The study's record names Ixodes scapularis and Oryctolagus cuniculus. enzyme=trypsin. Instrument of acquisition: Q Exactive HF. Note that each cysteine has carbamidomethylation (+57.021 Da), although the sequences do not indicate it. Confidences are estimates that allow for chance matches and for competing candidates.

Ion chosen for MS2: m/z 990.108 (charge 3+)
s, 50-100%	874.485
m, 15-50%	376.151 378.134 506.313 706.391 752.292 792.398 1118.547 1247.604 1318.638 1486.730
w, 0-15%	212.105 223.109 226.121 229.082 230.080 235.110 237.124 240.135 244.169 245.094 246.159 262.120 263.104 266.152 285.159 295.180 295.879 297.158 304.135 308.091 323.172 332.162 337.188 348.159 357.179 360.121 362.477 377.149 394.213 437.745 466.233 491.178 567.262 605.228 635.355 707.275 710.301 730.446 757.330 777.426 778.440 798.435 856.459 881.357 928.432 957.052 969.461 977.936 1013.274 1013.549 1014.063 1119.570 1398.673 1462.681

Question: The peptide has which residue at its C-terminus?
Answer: R, arginine.

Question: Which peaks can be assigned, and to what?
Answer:
b2	229.082
internal DN	230.080
internal DF-28	235.110
internal PAA	240.135
y2	246.159
internal NF	262.120
internal DF	263.104
internal PPA	266.152
internal GPPA	323.172
internal PPAA	337.188
a3	348.159
b3	376.151
internal FDN	377.149
internal DFD	378.134
y8(2+)	437.745
internal PPAAE	466.233
b4	491.178
y4	506.313
b5	605.228
y5	635.355
y6	706.391
b6	752.292
y7	777.426
y15(2+)	792.398
y8-18	856.459
y8	874.485
y10	1118.547
y11	1247.604
y12	1318.638
y14	1486.730

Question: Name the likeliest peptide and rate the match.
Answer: [+42.0106]-ADFDNFEANFDGPPAAEEDPAAEFLAR (confident)

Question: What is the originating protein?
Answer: Clathrin light chain (IscW_ISCW019595, B7PV86, Ixodes scapularis), residues 2 to 28.